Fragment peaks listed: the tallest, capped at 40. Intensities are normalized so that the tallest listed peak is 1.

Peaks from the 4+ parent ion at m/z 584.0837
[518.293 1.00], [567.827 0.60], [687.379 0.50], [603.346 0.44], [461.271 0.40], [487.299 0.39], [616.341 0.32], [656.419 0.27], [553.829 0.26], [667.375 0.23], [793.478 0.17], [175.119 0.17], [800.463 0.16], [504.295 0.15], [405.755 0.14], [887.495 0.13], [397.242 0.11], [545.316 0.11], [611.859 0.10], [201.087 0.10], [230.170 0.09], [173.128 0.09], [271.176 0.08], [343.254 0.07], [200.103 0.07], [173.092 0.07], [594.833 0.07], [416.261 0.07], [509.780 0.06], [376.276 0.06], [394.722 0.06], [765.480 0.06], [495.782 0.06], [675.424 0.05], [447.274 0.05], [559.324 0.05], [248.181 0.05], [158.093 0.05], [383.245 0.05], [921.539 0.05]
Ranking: {"(tmt)-ILEAHQNVAQLSLAEAQLR": 0.99}
Bond coverage: 15 of 18 | Source protein: Fermitin family homolog 3 (FERMT3, Q86UX7)
Peak annotations: {"158.093": "y(1)-NH3", "173.092": "int. EA-CO", "175.119": "y(1)", "200.103": "int. AQ", "201.087": "int. EA", "230.170": "cleaved tag", "271.176": "y(2)-NH3", "343.254": "b(1)", "397.242": "b(5)²⁺", "416.261": "y(3)", "461.271": "b(6)²⁺", "487.299": "y(4)", "509.780": "b(7)-NH3²⁺", "518.293": "b(7)²⁺", "567.827": "b(8)²⁺", "594.833": "b(9)-NH3²⁺", "603.346": "b(9)²⁺", "616.341": "y(5)", "656.419": "b(4)", "667.375": "b(10)²⁺", "687.379": "y(6)", "765.480": "a(5)", "793.478": "b(5)", "800.463": "y(7)", "887.495": "y(8)", "921.539": "b(6)"}

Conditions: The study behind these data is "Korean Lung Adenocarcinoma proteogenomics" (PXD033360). organism=Homo sapiens. Sample conditions: material: lung tissue; clinical group: never-smoker lung adenocarcinoma without EGFR or ALK alteration; extract: tryptic peptides, high-pH reversed-phase fraction, global proteome; fraction: 1. The digest was prepared with trypsin. Fragment spectra were generated by HCD and measured on Q Exactive.